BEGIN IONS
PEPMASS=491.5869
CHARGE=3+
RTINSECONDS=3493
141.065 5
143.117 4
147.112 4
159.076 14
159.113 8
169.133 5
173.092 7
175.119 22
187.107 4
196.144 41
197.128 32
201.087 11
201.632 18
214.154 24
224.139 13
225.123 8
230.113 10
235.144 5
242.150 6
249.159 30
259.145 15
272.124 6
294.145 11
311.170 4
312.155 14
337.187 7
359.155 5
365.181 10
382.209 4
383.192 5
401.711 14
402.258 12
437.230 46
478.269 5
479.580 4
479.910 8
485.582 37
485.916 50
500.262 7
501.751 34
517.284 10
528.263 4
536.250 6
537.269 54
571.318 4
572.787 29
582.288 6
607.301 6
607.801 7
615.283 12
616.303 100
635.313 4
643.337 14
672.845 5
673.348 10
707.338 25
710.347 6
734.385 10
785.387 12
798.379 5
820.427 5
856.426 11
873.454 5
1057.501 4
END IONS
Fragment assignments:
| m/z | ion |
|---|---|
| 175.119 | y(1) |
| 402.258 | y(3) |
| 201.632 | y(3)++ |
| 517.284 | y(4) |
| 259.145 | y(4)++ |
| 401.711 | y(7)++ |
| 873.454 | y(8) |
| 437.230 | y(8)++ |
| 501.751 | y(9)++ |
| 537.269 | y(10)++ |
| 572.787 | y(11)++ |
| 616.303 | y(12)++ |
| 672.845 | y(13)++ |
| 242.150 | b(2) |
| 500.262 | y(4)-NH3 |
| 615.283 | y(5)-NH3 |
| 785.387 | y(7)-NH3 |
| 856.426 | y(8)-NH3 |
| 528.263 | y(10)-H2O++ |
| 607.301 | y(12)-H2O++ |
| 224.139 | b(2)-H2O |
| 225.123 | b(2)-NH3 |
| 311.170 | b(3)-H2O |
| 312.155 | b(3)-NH3 |
| 382.209 | b(4)-H2O |
| 383.192 | b(4)-NH3 |
| 582.288 | b(6)-H2O |
| 710.347 | b(8)-H2O |
| 214.154 | a(2) |
| 485.582 | p-H2O+++ |
| 141.065 | int. SA-H2O |
| 159.076 | int. SA |
| 173.092 | int. AE-CO |
| 201.087 | int. AE |
| 230.113 | int. SAA |
| 272.124 | int. AAE |
| 359.155 | int. SAAE |
| 485.916 | p-H2O+++ isotope |
| 607.801 | y(12)-H2O++ isotope |
Likeliest peptide: QLSAAEAGLDDARR - 99%
Mods: none; Molecular formula: C59H101N21O23; Theoretical neutral mass: 1471.7379 Da; Matched intensity: 71%; Bonds covered: 10 of 13; Protein's organism: Bdellovibrio bacteriovorus; Neutral mass: 1471.739 Da; Order taken from the database: G8-D10, A12-R13

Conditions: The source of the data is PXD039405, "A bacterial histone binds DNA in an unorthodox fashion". Recorded for this sample: organism: Bdellovibrio bacteriovorus; material: cells; extract: whole cell extract; method: Q Exactive, HCD, 120 min gradient. Protease used: trypsin. Which fragmentation method? HCD.